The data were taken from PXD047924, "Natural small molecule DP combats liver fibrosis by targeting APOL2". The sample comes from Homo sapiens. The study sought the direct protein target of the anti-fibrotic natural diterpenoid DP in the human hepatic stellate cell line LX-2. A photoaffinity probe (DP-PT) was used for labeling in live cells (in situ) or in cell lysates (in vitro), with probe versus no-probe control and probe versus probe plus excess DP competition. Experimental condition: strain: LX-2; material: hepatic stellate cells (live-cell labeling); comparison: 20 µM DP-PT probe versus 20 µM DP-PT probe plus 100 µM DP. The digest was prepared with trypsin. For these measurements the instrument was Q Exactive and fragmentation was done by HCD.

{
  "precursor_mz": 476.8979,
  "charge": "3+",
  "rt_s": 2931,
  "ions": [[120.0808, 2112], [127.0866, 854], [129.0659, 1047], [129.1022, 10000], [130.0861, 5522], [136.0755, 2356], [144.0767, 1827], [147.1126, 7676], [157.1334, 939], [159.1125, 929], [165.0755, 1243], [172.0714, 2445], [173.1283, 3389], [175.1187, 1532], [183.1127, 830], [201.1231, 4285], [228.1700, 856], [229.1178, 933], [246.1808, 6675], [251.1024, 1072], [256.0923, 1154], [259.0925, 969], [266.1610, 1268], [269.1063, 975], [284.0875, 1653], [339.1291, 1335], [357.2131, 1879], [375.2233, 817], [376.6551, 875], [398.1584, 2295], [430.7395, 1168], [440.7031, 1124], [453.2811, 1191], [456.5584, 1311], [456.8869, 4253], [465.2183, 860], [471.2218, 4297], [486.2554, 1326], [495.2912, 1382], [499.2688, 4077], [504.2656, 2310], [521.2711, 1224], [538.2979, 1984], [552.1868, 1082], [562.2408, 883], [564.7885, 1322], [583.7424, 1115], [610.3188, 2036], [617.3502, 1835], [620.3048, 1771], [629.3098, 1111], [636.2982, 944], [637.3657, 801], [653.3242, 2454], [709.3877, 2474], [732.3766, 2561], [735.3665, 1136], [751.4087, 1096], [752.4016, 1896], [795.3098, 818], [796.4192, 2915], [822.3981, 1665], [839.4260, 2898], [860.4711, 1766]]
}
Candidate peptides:
#1 [Carbamyl]-QEMHKDLEEVK 0.80
Observed mass: 1427.672 Da
Matched peaks:
147.1126: y1 +K
246.1808: y2 +V
375.2233: y3 +E
504.2656: y4 +E
617.3502: y5 +L
732.3766: y6 +D
860.4711: y7 +K
430.7395: y7^2
499.2688: y8^2 +H
564.7885: y9^2 +M
629.3098: y10^2 +E
172.0714: b1 +[Carbamyl]-Q
129.1022: y1-H2O
130.0861: y1-NH3
228.1700: y2-H2O
357.2131: y3-H2O
486.2554: y4-H2O
620.3048: y10-H2O^2
284.0875: b2-NH3
552.1868: b4-NH3
795.3098: b6-NH3
398.1584: b6-NH3^2
583.7424: b9-NH3^2
144.0767: a1
471.2218: prec-NH3^3
201.1231: internal-DL-CO
229.1178: internal-DL
259.0925: internal-EE
266.1610: internal-HK
269.1063: internal-MH